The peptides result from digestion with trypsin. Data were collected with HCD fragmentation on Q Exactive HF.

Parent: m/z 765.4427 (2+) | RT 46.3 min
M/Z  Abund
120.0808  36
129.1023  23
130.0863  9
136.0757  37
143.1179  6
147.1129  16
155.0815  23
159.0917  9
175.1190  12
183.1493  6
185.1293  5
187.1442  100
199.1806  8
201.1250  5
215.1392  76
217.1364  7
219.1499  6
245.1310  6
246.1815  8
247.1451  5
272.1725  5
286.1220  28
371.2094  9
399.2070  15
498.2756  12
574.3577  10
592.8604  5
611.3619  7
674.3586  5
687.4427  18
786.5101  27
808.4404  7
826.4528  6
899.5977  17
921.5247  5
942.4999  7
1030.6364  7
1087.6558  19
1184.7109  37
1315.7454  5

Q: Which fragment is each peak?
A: {"147.1129": "y1+", "246.1815": "y2+", "574.3577": "y5+", "687.4427": "y6+", "786.5101": "y7+", "899.5977": "y8+", "1030.6364": "y9+", "1087.6558": "y10+", "1184.7109": "y11+", "592.8604": "y11++", "1315.7454": "y12+", "215.1392": "b2+", "129.1023": "y1-H2O+", "130.0863": "y1-NH3+", "187.1442": "a2+", "155.0815": "internal PG", "217.1364": "internal IM-CO", "245.1310": "internal IM", "286.1220": "internal MPG", "399.2070": "internal IMPG", "498.2756": "internal PGMIV", "611.3619": "internal PGMIVL"}

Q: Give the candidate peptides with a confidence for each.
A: TIMPGMIVLNTIVK
Match confidence: confident, 99%

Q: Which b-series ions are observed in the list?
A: b2.